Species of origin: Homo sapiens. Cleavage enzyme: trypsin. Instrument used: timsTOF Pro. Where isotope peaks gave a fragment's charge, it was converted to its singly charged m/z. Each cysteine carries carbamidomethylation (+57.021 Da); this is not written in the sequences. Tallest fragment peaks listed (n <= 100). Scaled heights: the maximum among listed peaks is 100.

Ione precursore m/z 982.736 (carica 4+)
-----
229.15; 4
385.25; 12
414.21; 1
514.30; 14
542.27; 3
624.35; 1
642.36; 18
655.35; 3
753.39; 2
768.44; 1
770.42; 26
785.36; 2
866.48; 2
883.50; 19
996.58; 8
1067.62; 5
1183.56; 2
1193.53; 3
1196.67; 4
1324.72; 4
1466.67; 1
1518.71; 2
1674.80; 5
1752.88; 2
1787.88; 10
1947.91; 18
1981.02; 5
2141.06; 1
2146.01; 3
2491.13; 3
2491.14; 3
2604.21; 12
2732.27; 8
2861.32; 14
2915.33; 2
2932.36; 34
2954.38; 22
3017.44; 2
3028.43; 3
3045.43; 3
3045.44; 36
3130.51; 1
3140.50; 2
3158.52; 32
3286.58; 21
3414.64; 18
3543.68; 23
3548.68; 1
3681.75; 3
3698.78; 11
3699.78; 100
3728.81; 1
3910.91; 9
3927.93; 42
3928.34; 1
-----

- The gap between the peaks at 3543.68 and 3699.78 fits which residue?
  The difference is 156.10, which corresponds to arginine (R), residue mass 156.10.

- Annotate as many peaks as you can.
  [(229.15, "y2 +PI"), (385.25, "y3 +R"), (514.30, "y4 +E"), (642.36, "y5 +Q"), (770.42, "y6 +Q"), (883.50, "y7 +L"), (996.58, "y8 +L"), (1067.62, "y9 +A"), (1196.67, "y10 +E"), (1324.72, "y11 +Q"), (1981.02, "y17"), (2141.06, "y18 +C"), (3728.81, "y34"), (1193.53, "b12"), (1518.71, "b15 +PDL"), (1674.80, "b17 +GV"), (1787.88, "b18 +L"), (1947.91, "b19 +C"), (2146.01, "b21 +PT"), (2491.13, "b24 +GCQ"), (2604.21, "b25 +L"), (2732.27, "b26 +Q"), (2861.32, "b27 +E"), (2932.36, "b28 +A"), (1466.67, "b28(2+)"), (3045.43, "b29 +L"), (3158.52, "b30 +L"), (3286.58, "b31 +Q"), (3414.64, "b32 +Q"), (3543.68, "b33 +E"), (3699.78, "b34 +R"), (624.35, "y5-H2O"), (753.39, "y6-NH3"), (866.48, "y7-NH3"), (2915.33, "b28-NH3"), (3028.43, "b29-NH3"), (3140.50, "b30-H2O"), (3681.75, "b34-H2O"), (3017.44, "a29"), (3130.51, "a30"), (3927.93, "precursor"), (414.21, "internal QER"), (542.27, "internal QQER")]

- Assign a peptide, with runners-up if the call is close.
  KAPDAGGCLHADPDLGVLCPTGCQLQEALLQQERPI
Estimated probability: 0.99